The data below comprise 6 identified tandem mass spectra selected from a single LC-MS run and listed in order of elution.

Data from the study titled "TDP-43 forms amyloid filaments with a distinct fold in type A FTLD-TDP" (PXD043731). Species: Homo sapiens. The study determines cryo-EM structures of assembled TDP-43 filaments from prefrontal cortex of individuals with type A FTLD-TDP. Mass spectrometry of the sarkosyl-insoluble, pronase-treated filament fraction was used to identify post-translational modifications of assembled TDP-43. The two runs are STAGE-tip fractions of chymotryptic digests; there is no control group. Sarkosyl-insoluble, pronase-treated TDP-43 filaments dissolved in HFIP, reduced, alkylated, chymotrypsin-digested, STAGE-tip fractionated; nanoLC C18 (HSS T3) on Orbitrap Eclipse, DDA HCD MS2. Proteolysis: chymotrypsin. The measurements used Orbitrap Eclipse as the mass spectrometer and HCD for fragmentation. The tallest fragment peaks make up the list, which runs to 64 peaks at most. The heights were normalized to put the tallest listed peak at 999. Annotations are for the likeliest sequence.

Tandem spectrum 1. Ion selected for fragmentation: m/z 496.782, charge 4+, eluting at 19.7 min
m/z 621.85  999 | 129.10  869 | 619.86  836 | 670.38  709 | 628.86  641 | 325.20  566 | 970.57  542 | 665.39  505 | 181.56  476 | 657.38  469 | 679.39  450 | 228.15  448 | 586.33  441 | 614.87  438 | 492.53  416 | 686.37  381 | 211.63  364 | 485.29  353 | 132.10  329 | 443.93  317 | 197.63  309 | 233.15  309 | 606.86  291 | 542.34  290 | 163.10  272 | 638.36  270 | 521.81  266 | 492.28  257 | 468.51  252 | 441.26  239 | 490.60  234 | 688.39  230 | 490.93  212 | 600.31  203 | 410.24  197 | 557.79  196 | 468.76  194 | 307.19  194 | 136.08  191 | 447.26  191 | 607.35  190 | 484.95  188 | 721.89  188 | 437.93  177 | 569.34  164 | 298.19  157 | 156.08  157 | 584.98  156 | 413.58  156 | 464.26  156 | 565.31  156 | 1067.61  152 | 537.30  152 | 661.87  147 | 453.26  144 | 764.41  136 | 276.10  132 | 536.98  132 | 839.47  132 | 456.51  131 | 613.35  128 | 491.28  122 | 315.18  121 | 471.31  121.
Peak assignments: 132.10 = y1; 521.81 = y9(2+); 586.33 = y10(2+); 621.85 = y11(2+); 686.37 = y12(2+); 721.89 = y13(2+); 638.36 = y17(3+); 315.18 = b3; 542.34 = b5; 307.19 = b6(2+); 298.19 = b6-H2O(2+); 492.28 = parent-H2O(4+); 492.53 = parent-NH3(4+); 471.31 = SRVK internal; 485.29 = AREK internal
Peptide call: ASRVKAEAEAAREKQRAL, 0.90
Backbone bonds with an ion: 8 of 17
Taxon: Homo sapiens

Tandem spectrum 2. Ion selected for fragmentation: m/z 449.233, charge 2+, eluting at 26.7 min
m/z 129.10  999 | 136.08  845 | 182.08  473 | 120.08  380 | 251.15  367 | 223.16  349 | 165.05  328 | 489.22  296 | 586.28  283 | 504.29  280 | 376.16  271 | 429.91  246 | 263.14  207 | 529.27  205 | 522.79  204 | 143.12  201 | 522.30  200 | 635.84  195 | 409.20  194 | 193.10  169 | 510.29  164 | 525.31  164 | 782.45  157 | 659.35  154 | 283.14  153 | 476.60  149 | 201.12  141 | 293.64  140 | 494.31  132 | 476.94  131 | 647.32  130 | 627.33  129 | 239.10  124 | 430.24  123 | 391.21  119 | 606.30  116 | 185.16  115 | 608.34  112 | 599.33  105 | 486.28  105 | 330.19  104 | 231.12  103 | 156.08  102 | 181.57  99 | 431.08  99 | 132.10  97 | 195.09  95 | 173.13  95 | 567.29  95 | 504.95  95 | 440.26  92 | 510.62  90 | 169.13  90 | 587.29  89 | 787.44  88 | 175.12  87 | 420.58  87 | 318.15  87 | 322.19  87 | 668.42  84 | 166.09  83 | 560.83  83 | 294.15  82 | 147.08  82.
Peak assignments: 182.08 = y1; 239.10 = y2; 376.16 = y3; 647.32 = y6; 251.15 = b2; 322.19 = b3; 522.30 = b5; 330.19 = b6(2+); 391.21 = b4-H2O; 504.29 = b5-H2O; 223.16 = a2; 494.31 = a5; 136.08 = imm(Y)
Peptide call: HLASIHGY, 0.99
Backbone bonds with an ion: 5 of 7
Taxon: Homo sapiens

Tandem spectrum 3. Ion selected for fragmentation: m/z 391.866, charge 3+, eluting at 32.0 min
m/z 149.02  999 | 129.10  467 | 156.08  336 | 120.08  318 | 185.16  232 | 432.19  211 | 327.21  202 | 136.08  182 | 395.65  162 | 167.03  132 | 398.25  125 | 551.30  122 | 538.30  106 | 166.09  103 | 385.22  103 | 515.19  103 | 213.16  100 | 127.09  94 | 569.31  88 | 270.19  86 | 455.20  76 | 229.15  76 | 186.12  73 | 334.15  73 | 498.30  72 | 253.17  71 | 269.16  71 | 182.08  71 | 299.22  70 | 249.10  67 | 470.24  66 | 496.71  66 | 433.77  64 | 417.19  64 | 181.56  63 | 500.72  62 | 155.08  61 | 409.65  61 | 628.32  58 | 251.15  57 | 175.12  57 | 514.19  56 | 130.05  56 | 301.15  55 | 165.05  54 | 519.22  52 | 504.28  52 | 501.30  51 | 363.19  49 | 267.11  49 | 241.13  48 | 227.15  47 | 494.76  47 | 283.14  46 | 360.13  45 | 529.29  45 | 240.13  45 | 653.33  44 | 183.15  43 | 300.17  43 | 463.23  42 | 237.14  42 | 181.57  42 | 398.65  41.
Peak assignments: 166.09 = y1; 417.19 = y4; 270.19 = b2; 398.25 = b3; 529.29 = b4; 253.17 = b2-NH3; 127.09 = b2-NH3(2+); 501.30 = a4; 120.08 = imm(F)
Peptide call: IRQMVEHGGF, 0.90
Backbone bonds with an ion: 5 of 9
Taxon: Homo sapiens

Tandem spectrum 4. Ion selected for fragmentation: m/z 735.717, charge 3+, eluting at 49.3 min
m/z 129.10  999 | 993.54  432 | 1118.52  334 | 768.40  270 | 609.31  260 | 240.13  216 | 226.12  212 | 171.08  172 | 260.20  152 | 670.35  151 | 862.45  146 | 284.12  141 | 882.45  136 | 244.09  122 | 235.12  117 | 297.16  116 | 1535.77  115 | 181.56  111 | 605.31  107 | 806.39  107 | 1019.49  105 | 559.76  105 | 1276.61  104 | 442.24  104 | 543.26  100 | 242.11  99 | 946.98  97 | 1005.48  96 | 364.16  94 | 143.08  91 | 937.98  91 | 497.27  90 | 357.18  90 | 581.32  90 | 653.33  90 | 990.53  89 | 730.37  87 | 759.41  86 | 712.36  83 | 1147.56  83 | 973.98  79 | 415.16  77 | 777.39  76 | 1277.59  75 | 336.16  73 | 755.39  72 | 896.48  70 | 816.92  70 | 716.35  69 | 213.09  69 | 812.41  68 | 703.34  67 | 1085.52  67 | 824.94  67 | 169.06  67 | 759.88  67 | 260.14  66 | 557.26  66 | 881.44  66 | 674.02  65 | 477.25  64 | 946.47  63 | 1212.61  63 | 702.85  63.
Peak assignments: 260.20 = y2; 896.48 = y7; 993.54 = y8; 497.27 = y8(2+); 1535.77 = y13; 768.40 = y13(2+); 824.94 = y14(2+); 946.47 = y16(2+); 674.02 = y17(3+); 442.24 = b4; 557.26 = b5; 670.35 = b6; 882.45 = b8; 1212.61 = b11; 759.41 = y13-H2O(2+); 759.88 = y13-NH3(2+); 937.98 = y16-NH3(2+); 169.06 = b2-NH3; 297.16 = b3-NH3; 653.33 = b6-NH3; 284.12 = PDA internal; 357.18 = QDL internal; 364.16 = PHE internal; 415.16 = PDAM internal; 477.25 = PHEI internal; 543.26 = PDAMK internal; 946.98 = y16(2+) iso1
Peptide call: ANKQDLPDAMKPHEIQEKL, 0.90
Backbone bonds with an ion: 9 of 18
Taxon: Homo sapiens

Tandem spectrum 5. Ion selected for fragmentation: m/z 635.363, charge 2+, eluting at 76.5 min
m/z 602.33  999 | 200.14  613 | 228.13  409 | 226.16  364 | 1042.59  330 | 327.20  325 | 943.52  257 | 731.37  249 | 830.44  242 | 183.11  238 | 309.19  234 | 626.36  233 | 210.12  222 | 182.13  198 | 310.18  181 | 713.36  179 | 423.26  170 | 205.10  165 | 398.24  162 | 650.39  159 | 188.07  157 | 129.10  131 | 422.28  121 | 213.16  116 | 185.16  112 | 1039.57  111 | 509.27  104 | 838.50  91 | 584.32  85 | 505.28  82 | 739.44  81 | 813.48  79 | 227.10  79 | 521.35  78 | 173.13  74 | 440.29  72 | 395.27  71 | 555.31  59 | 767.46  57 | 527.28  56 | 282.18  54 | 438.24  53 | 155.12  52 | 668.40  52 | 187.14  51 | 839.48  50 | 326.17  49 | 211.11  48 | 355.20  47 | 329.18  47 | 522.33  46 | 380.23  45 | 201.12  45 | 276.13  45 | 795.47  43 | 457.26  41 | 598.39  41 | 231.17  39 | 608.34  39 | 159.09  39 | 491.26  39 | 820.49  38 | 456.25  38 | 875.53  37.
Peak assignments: 205.10 = y1; 276.13 = y2; 505.28 = y4; 602.33 = y5; 731.37 = y6; 830.44 = y7; 943.52 = y8; 1042.59 = y9; 228.13 = b2; 327.20 = b3; 440.29 = b4; 668.40 = b6; 584.32 = y5-H2O; 713.36 = y6-H2O; 210.12 = b2-H2O; 211.11 = b2-NH3; 309.19 = b3-H2O; 310.18 = b3-NH3; 422.28 = b4-H2O; 423.26 = b4-NH3; 521.35 = b5-H2O; 522.33 = b5-NH3; 650.39 = b6-H2O; 875.53 = b8-H2O; 200.14 = a2; 626.36 = parent-H2O(2+); 185.16 = VL-CO internal; 213.16 = VL internal; 226.16 = PK internal; 227.10 = EP internal; 326.17 = VEP internal; 355.20 = EPK internal; 398.24 = PKTA internal; 456.25 = EPKT internal; 159.09 = imm(W)
Peptide call: QVVLVEPKTAW, 0.99
Backbone bonds with an ion: 8 of 10
Taxon: Homo sapiens
Likely co-fragmented peptide: SLGKVINTPEVL, charge 2, m/z 635.37; its peaks: 201.12 = b2; 231.17 = y2; 457.26 = y4; 598.39 = b6; 813.48 = b8; 1039.57 = b10

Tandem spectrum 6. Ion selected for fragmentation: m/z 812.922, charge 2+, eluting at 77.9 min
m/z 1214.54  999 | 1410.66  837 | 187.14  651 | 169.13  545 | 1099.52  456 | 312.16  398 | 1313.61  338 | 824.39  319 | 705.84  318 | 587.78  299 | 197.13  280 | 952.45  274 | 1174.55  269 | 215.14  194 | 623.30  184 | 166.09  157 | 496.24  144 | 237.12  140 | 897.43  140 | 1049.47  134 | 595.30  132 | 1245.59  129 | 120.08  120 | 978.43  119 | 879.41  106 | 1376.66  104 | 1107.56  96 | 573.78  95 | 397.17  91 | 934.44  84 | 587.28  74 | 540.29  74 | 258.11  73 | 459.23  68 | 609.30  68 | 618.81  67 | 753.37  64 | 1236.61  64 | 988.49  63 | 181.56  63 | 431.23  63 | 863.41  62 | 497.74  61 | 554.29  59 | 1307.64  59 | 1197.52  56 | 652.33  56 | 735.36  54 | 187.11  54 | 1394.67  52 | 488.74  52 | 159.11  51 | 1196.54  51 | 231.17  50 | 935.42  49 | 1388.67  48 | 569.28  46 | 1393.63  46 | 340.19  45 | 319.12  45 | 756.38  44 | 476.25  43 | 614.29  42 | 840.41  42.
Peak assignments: 231.17 = y2; 397.17 = b3; 496.24 = b4; 595.30 = b5; 652.33 = b6; 753.37 = b7; 840.41 = b8; 897.43 = b9; 497.74 = b10(2+); 1107.56 = b11; 554.29 = b11(2+); 1236.61 = b12; 618.81 = b12(2+); 1307.64 = b13; 1394.67 = b14; 735.36 = b7-H2O; 879.41 = b9-H2O; 488.74 = b10-H2O(2+); 1376.66 = b14-H2O
Peptide call: VC[Carbamidomethyl]HVVGTSGPLEASVL, 0.90
Backbone bonds with an ion: 12 of 15
Taxon: Homo sapiens